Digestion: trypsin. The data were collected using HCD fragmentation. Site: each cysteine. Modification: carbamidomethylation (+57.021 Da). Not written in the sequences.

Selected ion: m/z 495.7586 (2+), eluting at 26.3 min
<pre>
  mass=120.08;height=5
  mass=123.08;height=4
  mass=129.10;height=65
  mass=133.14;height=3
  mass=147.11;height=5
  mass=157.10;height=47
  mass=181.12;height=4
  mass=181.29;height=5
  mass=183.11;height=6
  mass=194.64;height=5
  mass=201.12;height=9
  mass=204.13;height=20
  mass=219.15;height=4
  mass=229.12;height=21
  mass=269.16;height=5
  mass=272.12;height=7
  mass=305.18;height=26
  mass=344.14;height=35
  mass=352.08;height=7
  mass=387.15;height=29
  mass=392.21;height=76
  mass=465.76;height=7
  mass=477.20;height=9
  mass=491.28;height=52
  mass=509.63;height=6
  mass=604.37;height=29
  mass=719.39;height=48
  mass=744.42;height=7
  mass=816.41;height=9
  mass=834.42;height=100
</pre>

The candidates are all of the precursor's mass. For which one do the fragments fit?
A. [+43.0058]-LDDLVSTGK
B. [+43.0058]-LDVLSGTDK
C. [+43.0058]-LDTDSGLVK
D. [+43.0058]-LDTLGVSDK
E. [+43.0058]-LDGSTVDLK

Pick A, [+43.0058]-LDDLVSTGK. Number of matched b and y ions: 11 for A, 5 for B, 5 for C, 5 for D and 5 for E.

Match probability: 0.99
Fragment matches: a1 = 129.10 | y1 = 147.11 | b1 = 157.10 | internal-DL-CO = 201.12 | y2 = 204.13 | internal-DL = 229.12 | b2 = 272.12 | y3 = 305.18 | internal-DDL = 344.14 | b3 = 387.15 | y4 = 392.21 | y5 = 491.28 | y6 = 604.37 | y7 = 719.39 | y8-H2O = 816.41 | y8 = 834.42